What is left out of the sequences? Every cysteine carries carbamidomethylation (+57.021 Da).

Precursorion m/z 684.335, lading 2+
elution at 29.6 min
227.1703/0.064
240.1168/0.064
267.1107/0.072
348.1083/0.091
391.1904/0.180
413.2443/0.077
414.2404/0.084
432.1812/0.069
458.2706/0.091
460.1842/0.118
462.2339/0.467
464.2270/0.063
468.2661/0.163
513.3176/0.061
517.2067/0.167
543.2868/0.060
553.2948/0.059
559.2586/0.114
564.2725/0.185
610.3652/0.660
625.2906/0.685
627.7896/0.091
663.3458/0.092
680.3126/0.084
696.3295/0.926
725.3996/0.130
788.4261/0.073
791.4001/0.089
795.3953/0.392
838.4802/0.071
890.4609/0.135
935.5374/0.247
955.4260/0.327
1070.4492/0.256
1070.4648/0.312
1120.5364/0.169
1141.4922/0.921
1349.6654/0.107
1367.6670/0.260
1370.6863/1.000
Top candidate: LIADCVAYASER
Reliability: 99%
Alternatives: nothing close
Modifications: only the fixed ones
Molecular formula: C58H94N16O20S
Intensity explained: 51%
Order taken from the database: S10-R12
Fragment assignments: 696.3295 = y6+ | 1141.4922 = y10+ | 625.2906 = y5+ | 462.2339 = y4+ | 795.3953 = y7+ | 955.4260 = y8+ | 1070.4648 = y9+ | 1367.6670 = precursor+ | 391.1904 = y3+ | 460.1842 = int(IADC) | 627.7896 = y11++ | 413.2443 = b4+

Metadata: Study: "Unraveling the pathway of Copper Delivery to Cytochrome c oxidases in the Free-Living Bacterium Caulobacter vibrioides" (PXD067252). The sample was sourced from Caulobacter vibrioides NA1000. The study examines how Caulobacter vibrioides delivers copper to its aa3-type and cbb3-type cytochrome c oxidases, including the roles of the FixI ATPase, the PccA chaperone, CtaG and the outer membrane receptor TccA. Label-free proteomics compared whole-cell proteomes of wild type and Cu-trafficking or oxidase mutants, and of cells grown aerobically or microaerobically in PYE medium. The sample: strain: NA1000; material: whole cells. Protease for the digest: trypsin. Spectra from timsTOF Pro.